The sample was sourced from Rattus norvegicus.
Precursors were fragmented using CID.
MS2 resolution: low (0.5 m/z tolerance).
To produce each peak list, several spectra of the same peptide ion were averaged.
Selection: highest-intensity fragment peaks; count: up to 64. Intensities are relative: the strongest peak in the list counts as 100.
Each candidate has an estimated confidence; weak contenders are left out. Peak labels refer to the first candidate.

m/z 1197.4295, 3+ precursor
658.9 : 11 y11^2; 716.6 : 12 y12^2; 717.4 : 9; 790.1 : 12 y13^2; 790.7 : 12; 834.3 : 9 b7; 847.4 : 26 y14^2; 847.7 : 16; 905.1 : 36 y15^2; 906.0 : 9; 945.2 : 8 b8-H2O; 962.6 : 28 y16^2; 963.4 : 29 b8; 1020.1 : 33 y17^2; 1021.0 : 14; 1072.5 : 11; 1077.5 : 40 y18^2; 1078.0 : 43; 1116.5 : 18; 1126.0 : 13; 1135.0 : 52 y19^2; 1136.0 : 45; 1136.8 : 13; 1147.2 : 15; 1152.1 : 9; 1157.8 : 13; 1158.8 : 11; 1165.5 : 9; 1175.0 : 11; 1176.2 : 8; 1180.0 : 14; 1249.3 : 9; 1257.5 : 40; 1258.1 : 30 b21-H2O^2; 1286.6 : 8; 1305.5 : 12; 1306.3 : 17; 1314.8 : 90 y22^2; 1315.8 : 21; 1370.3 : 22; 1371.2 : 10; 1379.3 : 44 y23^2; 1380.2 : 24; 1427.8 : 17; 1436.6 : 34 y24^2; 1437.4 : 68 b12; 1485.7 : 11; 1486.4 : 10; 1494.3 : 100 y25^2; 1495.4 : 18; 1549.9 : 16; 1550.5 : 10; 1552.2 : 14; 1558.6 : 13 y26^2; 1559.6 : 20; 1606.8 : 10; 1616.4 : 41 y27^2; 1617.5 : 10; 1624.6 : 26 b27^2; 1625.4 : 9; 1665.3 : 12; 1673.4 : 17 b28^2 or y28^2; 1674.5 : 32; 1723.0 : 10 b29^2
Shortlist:
1. DEDDEDDEDDEDDDDDDFDEEETEEKVPVK, probability 99%
PTMs: none; Intensity explained: 54%; Cleavages seen: 17 of 29; Residues the ladder does not order: D1-D3, D9-E11, E20-V27, P28-V29